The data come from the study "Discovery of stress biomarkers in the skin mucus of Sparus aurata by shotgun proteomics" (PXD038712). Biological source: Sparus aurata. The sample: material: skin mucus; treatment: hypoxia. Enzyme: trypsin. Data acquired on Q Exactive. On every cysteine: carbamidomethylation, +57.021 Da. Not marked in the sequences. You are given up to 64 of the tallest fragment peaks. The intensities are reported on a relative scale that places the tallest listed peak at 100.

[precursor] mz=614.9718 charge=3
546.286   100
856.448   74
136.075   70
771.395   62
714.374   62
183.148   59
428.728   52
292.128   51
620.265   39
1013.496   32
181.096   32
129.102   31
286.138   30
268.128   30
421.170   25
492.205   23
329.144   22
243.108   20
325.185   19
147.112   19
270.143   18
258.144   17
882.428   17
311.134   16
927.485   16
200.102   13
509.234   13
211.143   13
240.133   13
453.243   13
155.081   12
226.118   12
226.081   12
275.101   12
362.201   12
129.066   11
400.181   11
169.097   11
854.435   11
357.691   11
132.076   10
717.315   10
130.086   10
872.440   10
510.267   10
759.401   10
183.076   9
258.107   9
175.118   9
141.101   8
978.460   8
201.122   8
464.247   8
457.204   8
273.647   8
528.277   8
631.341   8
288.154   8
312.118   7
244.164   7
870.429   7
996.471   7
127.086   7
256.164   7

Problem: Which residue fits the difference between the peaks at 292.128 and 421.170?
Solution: Difference 129.042, in line with glutamate (E) (residue mass 129.043).

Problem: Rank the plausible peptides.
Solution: YQEAQPINQGPAPSSQK, 0.99

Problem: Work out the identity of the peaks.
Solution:
147.11	y_1
362.20	y_3
546.29	y_5
273.65	y_5 2+
714.37	y_7
357.69	y_7 2+
771.40	y_8
1013.50	y_10
292.13	b_2
421.17	b_3
492.21	b_4
620.27	b_5
717.32	b_6
129.10	y_1-H2O
130.09	y_1-NH3
258.14	y_2-NH3
528.28	y_5-H2O
882.43	y_9-NH3
996.47	y_10-NH3
275.10	b_2-NH3
127.09	internal GP-CO
141.10	internal PA-CO
155.08	internal GP
169.10	internal PA
183.15	internal PI-CO
200.10	internal AQ
211.14	internal PI
226.12	internal QP
243.11	internal NQ
258.11	internal QE
311.13	internal QEA-H2O
325.19	internal PIN
329.14	internal QEA
400.18	internal PSSQ
453.24	internal QPIN
457.20	internal QEAQ
510.27	internal PINQG
136.08	Imm-Y

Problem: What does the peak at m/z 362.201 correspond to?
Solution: Assignment for m/z 362.201: y_3, i.e. the last 3 residues (SQK), charge 1+.

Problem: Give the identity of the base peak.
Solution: m/z 546.286 is labelled y_5, which refers to the last 5 residues (PSSQK), charge 1+.

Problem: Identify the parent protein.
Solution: Catenin delta 1 (CTNND1, A0A671YTA6), residues 541 to 557.

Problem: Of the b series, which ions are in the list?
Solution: b2, b3, b4, b5 and b6.